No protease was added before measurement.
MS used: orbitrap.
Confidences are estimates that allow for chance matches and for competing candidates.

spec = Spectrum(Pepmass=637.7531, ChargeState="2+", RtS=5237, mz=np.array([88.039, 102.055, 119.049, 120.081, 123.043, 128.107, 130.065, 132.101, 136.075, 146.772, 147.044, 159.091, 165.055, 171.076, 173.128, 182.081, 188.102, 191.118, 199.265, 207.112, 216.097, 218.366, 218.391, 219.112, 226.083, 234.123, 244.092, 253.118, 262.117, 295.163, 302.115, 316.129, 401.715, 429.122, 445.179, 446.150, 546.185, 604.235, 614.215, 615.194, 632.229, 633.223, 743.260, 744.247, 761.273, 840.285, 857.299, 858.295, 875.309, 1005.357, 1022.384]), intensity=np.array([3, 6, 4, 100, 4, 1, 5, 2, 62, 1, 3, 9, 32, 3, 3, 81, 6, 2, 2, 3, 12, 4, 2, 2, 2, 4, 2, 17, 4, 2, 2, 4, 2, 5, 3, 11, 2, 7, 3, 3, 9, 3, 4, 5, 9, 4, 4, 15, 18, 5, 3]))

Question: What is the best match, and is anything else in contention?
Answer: {"NTDDWENFAY": "99%"}

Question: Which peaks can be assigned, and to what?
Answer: 182.081 -> y1 | 253.118 -> y2 | 216.097 -> b2 | 446.150 -> b4 | 632.229 -> b5 | 761.273 -> b6 | 875.309 -> b7 | 1022.384 -> b8 | 429.122 -> b4-NH3 | 614.215 -> b5-H2O | 743.260 -> b6-H2O | 744.247 -> b6-NH3 | 857.299 -> b7-H2O | 858.295 -> b7-NH3 | 1005.357 -> b8-NH3 | 188.102 -> a2 | 604.235 -> a5 | 191.118 -> int. FA-CO | 219.112 -> int. FA | 226.083 -> int. EN-H2O | 234.123 -> int. NF-CO | 244.092 -> int. EN | 262.117 -> int. NF | 302.115 -> int. DW | 316.129 -> int. WE | 546.185 -> int. DDWE | 88.039 -> imm(D) | 102.055 -> imm(E) | 120.081 -> imm(F) | 136.075 -> imm(Y) | 159.091 -> imm(W)

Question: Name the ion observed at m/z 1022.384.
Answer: Assignment for m/z 1022.384: b8, i.e. the first 8 residues (NTDDWENF), charge 1+.

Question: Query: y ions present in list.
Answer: y1 and y2.

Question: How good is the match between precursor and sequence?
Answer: With a calculated m/z of 637.7516, the error comes to +2.3 ppm.